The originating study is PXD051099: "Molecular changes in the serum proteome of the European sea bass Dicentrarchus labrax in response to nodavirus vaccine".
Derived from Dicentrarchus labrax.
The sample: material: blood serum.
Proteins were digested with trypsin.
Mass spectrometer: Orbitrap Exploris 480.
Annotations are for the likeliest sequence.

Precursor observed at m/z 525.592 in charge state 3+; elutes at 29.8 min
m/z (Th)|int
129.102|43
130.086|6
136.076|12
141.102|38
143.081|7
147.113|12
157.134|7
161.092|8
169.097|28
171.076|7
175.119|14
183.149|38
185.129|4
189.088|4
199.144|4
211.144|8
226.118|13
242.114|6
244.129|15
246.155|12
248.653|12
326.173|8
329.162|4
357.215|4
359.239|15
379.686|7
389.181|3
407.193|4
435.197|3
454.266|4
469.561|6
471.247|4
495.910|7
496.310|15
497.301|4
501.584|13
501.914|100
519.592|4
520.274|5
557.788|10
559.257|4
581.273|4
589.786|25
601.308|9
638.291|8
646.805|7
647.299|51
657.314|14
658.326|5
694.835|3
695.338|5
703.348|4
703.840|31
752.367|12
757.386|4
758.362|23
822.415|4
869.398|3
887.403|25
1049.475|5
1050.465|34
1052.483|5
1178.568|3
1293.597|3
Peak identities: -
Sequences that fit: unassigned